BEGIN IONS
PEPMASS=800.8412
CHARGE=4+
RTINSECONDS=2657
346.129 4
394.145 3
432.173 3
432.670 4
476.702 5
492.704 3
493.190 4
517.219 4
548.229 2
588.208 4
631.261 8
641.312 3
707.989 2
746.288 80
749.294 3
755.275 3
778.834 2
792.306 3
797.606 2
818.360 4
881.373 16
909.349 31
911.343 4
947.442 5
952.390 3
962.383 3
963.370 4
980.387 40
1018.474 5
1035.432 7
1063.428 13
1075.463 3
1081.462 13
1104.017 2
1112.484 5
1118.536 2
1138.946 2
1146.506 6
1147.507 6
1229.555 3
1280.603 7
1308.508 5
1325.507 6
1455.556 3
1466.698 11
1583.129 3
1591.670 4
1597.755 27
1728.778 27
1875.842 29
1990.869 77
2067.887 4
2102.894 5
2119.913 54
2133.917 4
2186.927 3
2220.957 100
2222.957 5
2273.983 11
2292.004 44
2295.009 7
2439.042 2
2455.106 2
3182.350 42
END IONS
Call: C[Carbamidomethyl]RAENDYATEDFMMWYVAEQREEEK (confidence 99%)
Modified residues: carbamidomethylation on C1
Chemical formula: C136H198N36O48S3
Matched intensity: 76%
Backbone bonds with an ion: 14 of 24
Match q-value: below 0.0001
Precursor neutral mass: 3199.336 Da
Order taken from the database: C1-E4, Y16-V17, E19-K25
Fragment assignments: 947.442 y7+; 1018.474 y8+; 1280.603 y10+; 1466.698 y11+; 1597.755 y12+; 1728.778 y13+; 1875.842 y14+; 1990.869 y15+; 2119.913 y16+; 2220.957 y17+; 2292.004 y18+; 1146.506 y18++; 517.219 b4+; 631.261 b5+; 746.288 b6+; 909.349 b7+; 980.387 b8+; 1325.507 b11+; 2102.894 y16-NH3+; 2273.983 y18-H2O+; 962.383 b8-H2O+; 963.370 b8-NH3+; 1063.428 b9-H2O+; 1455.556 b12-NH3+; 952.390 a8+; 394.145 internal DFM; 493.190 internal TEDF

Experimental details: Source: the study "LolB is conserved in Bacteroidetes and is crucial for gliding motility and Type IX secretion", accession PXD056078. The sample material stems from Flavobacterium johnsoniae. Peptides were produced with trypsin as the protease. These spectra were measured on timsTOF Pro.